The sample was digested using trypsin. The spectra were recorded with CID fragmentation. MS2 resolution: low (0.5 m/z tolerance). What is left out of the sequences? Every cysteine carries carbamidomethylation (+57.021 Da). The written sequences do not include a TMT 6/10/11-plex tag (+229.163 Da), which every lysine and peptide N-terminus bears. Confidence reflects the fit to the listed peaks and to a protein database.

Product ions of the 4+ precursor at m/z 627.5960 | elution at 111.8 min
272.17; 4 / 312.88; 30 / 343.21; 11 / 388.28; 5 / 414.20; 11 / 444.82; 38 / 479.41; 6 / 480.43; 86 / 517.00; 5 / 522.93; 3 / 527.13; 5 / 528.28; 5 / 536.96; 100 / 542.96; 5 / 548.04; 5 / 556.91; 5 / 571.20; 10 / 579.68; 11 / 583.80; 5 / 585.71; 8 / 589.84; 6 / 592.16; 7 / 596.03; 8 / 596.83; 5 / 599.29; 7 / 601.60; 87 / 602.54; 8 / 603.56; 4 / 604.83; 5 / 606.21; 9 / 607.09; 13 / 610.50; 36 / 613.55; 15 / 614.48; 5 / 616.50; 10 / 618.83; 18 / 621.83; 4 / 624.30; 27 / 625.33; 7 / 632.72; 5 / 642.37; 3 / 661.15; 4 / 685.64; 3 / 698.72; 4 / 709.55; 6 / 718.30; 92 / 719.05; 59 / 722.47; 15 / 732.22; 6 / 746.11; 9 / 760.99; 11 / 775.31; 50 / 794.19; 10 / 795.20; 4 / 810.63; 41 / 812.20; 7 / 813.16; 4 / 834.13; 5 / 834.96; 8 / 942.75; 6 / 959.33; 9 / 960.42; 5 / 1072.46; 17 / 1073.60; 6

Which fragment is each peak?
272.17 y2; 312.88 y6++; 343.21 y3; 414.20 y4; 444.82 b6++; 480.43 b7++; 522.93 y10++; 527.13 y5; 536.96 b8++; 606.21 y6-H2O; 624.30 y6; 625.33 y6 isotope; 718.30 y13++; 760.99 b12++; 775.31 b5 or y14++; 810.63 y15++; 959.33 b7; 960.42 b7 isotope; 1072.46 b8; 1073.60 b8 isotope

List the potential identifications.
NGFLNLALPFFGFSEPLAAPR
Conf.: high

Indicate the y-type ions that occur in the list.
y2, y3, y4, y5, y6, y10, y13 and y15.

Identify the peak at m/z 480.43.
The identity of the m/z 480.43 peak is b7++: the first 7 residues (NGFLNLA), charge 2+.

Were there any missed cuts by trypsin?
No missed sites.